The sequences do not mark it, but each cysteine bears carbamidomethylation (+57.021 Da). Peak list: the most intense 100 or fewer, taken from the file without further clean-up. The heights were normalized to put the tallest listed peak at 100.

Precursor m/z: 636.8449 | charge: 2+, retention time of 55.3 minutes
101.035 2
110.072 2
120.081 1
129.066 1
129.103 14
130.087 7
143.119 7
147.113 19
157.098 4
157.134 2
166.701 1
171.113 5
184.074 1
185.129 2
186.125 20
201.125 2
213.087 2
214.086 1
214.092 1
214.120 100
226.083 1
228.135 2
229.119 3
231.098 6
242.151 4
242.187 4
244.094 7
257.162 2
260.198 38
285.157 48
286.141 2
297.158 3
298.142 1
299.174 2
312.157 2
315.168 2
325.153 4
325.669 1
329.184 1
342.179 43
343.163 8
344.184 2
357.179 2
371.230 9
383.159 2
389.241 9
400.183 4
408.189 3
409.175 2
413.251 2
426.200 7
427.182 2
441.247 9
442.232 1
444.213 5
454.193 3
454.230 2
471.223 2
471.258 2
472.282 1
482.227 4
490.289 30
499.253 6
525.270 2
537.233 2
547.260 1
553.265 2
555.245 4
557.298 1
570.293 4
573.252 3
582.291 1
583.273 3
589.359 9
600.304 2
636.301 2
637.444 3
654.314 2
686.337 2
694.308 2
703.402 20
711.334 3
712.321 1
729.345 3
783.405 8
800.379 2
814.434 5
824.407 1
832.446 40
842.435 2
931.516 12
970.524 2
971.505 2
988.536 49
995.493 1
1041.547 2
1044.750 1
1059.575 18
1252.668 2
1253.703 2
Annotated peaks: b1+ = 101.04, internal-AG = 129.07, y1-H2O+ = 129.10, y1-NH3+ = 130.09, y1+ = 147.11, internal-GV = 157.10, internal-LA-CO = 157.13, internal-LA = 185.13, a2+ = 186.13, internal-VT = 201.13, internal-TE-H2O = 213.09, b2+ = 214.12, internal-EN-H2O = 226.08, internal-AGV = 228.14, internal-VE = 229.12, internal-TE = 231.10, internal-LAG = 242.15, y2-H2O+ = 242.19, internal-EN = 244.09, a3+ = 257.16, y2+ = 260.20, b3+ = 285.16, internal-GVE = 286.14, internal-NVT-H2O = 297.16, internal-NVT = 315.17, internal-VEN-H2O = 325.15, b4+ = 342.18, internal-VEN = 343.16, internal-TEL = 344.18, internal-AGVE = 357.18, y3-H2O+ = 371.23, y3+ = 389.24, internal-GVEN = 400.18, a5+ = 413.25, b5+ = 441.25, internal-VENV = 442.23, internal-ENVT = 444.21, y4-H2O+ = 472.28, y4+ = 490.29, b6+ = 570.29, y5+ = 589.36, y6+ = 703.40, b8+ = 783.41, y7-H2O+ = 814.43, y7+ = 832.45, y8+ = 931.52, y9-H2O+ = 970.52, y9-NH3+ = 971.51, y9+ = 988.54, b10-H2O+ = 995.49, y10+ = 1059.58
What it could be: {"(+43.01)-GLAGVENVTELK": 0.99}
Theoretical neutral mass: 1271.6721 Da
Bonds covered: 11 of 11
Protein: Glycogen phosphorylase, muscle form (PYGM, P11217)

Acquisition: The sample was sourced from Homo sapiens. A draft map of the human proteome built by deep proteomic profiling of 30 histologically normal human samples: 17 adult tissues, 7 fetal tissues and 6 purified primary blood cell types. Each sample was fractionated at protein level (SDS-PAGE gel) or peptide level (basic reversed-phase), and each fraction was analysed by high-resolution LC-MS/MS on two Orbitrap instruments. Experimental condition: clinical group: histologically normal; time: adult; material: heart; extract: basic reversed-phase peptide fractionation; method: basic reversed-phase fractionation, LTQ Orbitrap Velos; fraction: 15. Proteins were digested with trypsin. Acquired with HCD fragmentation.